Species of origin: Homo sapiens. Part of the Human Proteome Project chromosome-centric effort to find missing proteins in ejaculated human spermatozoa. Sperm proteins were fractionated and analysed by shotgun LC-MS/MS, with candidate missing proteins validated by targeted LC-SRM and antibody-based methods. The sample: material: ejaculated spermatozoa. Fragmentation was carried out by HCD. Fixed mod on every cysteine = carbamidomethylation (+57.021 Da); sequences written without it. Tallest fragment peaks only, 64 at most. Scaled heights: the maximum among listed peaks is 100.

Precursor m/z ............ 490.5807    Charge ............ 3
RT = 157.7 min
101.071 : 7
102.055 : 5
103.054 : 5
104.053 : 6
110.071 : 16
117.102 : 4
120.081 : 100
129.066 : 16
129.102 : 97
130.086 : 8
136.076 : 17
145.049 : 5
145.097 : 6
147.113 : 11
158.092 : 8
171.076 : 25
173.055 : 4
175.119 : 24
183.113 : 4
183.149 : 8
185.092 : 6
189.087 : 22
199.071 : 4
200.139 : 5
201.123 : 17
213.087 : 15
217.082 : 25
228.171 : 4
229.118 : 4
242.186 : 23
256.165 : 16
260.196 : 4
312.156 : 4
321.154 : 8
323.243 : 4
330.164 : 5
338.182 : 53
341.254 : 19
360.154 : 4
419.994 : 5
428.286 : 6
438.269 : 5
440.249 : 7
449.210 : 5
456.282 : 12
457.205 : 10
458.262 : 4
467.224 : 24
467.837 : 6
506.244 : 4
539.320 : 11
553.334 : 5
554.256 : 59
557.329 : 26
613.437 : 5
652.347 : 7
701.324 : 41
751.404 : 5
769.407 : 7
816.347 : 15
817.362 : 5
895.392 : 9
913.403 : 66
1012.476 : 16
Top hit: TDIKVPDFSEYR, 0.99
Molecular formula: C66H100N16O22 | Theoretical neutral mass: 1468.7198 Da | Precursor mass error: +0.3 ppm | Intensity explained: 70% | Bond coverage: 10 of 11 | Measured neutral mass: 1468.720 Da | Order not fixed by the main ion series: T1-D2
Identified fragments: {"175.119": "y1 +R", "338.182": "y2 +Y", "467.224": "y3 +E", "554.256": "y4 +S", "701.324": "y5 +F", "816.347": "y6 +D", "913.403": "y7 +P", "457.205": "y7(2+)", "1012.476": "y8 +V", "217.082": "b2 +TD", "330.164": "b3 +I", "458.262": "b4 +K", "557.329": "b5 +V", "769.407": "b7 +PD", "158.092": "y1-NH3", "321.154": "y2-NH3", "449.210": "y3-H2O", "895.392": "y7-H2O", "199.071": "b2-H2O", "312.156": "b3-H2O", "440.249": "b4-H2O", "539.320": "b5-H2O", "751.404": "b7-H2O", "189.087": "a2", "185.092": "internal PD-CO", "201.123": "internal DI-CO", "213.087": "internal PD", "228.171": "internal KV", "229.118": "internal DI", "242.186": "internal IK", "341.254": "internal IKV", "360.154": "internal PDF", "456.282": "internal DIKV", "102.055": "imm. E", "120.081": "imm. F", "136.076": "imm. Y"}